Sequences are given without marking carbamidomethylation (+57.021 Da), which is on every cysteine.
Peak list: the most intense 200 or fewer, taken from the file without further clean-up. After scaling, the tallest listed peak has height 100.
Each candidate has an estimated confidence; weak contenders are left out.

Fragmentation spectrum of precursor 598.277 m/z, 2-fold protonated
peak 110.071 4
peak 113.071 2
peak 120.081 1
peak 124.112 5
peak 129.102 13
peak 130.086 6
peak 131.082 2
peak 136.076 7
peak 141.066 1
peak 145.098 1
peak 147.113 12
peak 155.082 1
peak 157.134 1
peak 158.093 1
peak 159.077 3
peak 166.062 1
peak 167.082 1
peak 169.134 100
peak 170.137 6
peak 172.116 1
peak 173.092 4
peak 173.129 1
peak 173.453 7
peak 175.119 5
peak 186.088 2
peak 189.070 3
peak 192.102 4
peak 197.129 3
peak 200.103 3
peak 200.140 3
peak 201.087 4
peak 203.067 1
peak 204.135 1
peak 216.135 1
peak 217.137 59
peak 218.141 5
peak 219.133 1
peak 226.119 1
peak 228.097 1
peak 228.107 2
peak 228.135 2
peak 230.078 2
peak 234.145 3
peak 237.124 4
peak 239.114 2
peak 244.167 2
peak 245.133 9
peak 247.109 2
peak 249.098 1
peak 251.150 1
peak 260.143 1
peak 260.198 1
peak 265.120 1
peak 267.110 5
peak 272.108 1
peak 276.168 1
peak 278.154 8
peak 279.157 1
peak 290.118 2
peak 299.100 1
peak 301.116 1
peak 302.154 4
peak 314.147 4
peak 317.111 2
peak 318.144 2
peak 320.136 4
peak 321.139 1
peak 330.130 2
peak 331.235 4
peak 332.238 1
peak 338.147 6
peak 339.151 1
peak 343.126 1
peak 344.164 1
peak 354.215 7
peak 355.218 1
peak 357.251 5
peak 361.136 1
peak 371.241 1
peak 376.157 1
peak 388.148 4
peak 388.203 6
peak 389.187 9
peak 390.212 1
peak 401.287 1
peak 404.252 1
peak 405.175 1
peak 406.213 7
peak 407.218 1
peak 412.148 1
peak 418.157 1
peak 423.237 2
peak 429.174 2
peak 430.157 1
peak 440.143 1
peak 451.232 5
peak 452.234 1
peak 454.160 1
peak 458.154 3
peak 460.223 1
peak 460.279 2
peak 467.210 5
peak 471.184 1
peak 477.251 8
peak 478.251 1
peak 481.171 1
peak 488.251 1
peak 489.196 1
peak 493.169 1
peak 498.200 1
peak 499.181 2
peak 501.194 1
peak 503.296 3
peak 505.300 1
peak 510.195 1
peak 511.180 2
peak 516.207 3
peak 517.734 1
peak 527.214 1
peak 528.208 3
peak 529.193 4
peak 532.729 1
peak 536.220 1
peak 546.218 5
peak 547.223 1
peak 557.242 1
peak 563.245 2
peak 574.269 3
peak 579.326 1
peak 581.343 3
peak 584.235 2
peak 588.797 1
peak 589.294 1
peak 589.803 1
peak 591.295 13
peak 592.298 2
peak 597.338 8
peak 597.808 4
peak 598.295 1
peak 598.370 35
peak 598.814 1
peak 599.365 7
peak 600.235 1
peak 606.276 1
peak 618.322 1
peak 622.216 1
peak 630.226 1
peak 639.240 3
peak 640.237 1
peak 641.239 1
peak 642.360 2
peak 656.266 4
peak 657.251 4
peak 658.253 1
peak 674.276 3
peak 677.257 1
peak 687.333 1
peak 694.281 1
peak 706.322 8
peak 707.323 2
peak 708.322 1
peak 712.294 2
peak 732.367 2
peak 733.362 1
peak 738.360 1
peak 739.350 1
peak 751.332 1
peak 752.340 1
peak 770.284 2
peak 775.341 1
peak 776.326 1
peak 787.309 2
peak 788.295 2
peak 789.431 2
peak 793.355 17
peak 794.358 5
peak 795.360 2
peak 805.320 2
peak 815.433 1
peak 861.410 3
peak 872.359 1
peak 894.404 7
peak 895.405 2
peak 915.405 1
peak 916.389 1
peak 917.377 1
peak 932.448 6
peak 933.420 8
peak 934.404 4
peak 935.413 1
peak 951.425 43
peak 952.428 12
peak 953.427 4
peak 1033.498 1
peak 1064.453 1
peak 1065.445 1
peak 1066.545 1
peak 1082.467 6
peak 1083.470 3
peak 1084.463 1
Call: LMGTSDNAQMK
Confidence in the match: 99%
Modified residues: none
Formula: C47H82N14O18S2
Calculated monoisotopic mass: 1194.5373 Da
Bonds covered: 10 of 10
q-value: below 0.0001
Protein: Membrane protein insertase YidC (yidC, Q8RHA4)
Protein positions: 151-161
Organism: Fusobacterium nucleatum
Peak identities:
m/z 147.113: y1 +K
m/z 278.154: y2 +M
m/z 406.213: y3 +Q
m/z 477.251: y4 +A
m/z 591.295: y5 +N
m/z 706.322: y6 +D
m/z 793.355: y7 +S
m/z 894.404: y8 +T
m/z 951.425: y9 +G
m/z 1082.467: y10 +M
m/z 245.133: b2 +LM
m/z 302.154: b3 +G
m/z 129.102: y1-H2O
m/z 130.086: y1-NH3
m/z 260.143: y2-H2O
m/z 388.203: y3-H2O
m/z 389.187: y3-NH3
m/z 460.223: y4-NH3
m/z 574.269: y5-NH3
m/z 775.341: y7-H2O
m/z 776.326: y7-NH3
m/z 933.420: y9-H2O
m/z 934.404: y9-NH3
m/z 467.210: y9-H2O++
m/z 1064.453: y10-H2O
m/z 532.729: y10-H2O++
m/z 217.137: a2
m/z 131.082: internal GT-CO
m/z 141.066: internal GT-H2O
m/z 158.093: internal NA-CO
m/z 159.077: internal GT
m/z 186.088: internal NA
m/z 189.070: internal MG
m/z 200.103: internal AQ
m/z 203.067: internal SD
m/z 230.078: internal DN
m/z 272.108: internal MGT-H2O
m/z 290.118: internal MGT
m/z 299.100: internal SDN-H2O
m/z 301.116: internal DNA
m/z 314.147: internal NAQ
m/z 317.111: internal SDN
m/z 361.136: internal GTSD
m/z 388.148: internal SDNA
m/z 418.157: internal TSDN
m/z 429.174: internal DNAQ
m/z 218.141: a2 iso1
m/z 279.157: y2 iso1
m/z 407.218: y3 iso1
m/z 478.251: y4 iso1
m/z 592.298: y5 iso1
m/z 707.323: y6 iso1
m/z 708.322: y6 iso2
m/z 794.358: y7 iso1
m/z 795.360: y7 iso2
m/z 895.405: y8 iso1
m/z 935.413: y9-NH3 iso1
m/z 952.428: y9 iso1
m/z 953.427: y9 iso2
m/z 1083.470: y10 iso1
Likely co-fragmented peptide: KNYFHTGISK, 2+, precursor 597.82. Ions: y2 234.145, y4 404.252, y5 505.300, y6 642.360, y7 789.431

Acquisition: The sample is from Fusobacterium nucleatum subsp. nucleatum ATCC 23726. Recorded for this sample: strain: ATCC 23726; material: cells; genome: NZ_CP028109.1. Digested with trypsin. Fragmentation by HCD; spectra measured on Orbitrap Fusion.